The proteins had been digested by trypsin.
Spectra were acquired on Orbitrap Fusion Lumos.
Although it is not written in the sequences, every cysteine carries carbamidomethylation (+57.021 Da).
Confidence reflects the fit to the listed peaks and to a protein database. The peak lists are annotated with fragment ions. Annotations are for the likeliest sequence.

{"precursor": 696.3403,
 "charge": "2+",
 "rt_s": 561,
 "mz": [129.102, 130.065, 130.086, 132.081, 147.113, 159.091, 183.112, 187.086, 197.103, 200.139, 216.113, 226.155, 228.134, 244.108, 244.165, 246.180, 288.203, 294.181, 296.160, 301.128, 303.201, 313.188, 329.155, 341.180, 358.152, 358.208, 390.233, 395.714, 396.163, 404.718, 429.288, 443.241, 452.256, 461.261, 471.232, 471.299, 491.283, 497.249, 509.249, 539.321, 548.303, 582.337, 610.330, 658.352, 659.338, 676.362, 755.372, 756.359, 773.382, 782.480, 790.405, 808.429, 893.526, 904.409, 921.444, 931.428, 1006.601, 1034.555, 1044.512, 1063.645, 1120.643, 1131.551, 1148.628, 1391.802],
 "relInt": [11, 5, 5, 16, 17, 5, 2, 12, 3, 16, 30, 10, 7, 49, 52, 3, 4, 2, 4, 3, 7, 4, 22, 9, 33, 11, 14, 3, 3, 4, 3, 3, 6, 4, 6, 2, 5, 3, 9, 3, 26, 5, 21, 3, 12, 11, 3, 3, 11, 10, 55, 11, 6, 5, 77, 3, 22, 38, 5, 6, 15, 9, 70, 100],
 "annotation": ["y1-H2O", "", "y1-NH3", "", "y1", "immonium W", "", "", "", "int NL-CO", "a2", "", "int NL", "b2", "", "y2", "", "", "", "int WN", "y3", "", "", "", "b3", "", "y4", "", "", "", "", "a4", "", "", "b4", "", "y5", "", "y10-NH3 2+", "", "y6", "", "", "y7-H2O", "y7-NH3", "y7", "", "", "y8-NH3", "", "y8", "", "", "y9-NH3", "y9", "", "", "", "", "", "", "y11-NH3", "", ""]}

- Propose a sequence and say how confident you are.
  GWNLMNQGTSGVK - 0.99

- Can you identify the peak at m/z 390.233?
  What appears at m/z 390.233 is y4, namely the last 4 residues (SGVK), charge 1+.

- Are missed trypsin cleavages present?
  No, none.

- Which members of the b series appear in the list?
  b2, b3 and b4.